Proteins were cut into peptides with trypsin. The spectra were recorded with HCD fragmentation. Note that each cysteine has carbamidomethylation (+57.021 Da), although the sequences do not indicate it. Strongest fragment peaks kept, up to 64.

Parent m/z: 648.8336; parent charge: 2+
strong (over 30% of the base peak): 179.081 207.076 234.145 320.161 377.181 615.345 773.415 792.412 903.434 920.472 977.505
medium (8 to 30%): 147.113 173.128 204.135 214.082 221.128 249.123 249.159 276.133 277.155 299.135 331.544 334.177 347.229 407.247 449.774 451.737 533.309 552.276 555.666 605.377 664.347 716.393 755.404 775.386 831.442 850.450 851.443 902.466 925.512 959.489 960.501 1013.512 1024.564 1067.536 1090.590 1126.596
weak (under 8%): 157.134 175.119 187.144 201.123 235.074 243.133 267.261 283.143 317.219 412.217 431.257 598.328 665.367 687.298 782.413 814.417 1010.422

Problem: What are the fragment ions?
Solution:
* 147.113 = y1
* 179.081 = a1
* 204.135 = y2
* 207.076 = b1
* 299.135 = internal PSN
* 317.219 = y3
* 320.161 = b2
* 377.181 = b3
* 412.217 = internal PSNL
* 431.257 = y4
* 451.737 = y9-H2O++
* 615.345 = y6
* 716.393 = y7
* 755.404 = y8-H2O
* 773.415 = y8
* 902.466 = y9-H2O
* 959.489 = y10-H2O
* 960.501 = y10-H2O isotope
* 977.505 = y10
* 1090.590 = y11

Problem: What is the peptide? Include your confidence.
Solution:
  [Carbamyl]-YLGFGTPSNLGK (confidence 99%)

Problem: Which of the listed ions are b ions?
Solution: b1, b2 and b3.

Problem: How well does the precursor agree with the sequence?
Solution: The calculated value is m/z 648.8328, and the resulting error is +1.3 ppm.

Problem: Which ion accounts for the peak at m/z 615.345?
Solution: m/z 615.345 is y6: the last 6 residues (PSNLGK), charge 1+.

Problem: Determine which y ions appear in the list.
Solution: y1, y2, y3, y4, y6, y7, y8, y10 and y11.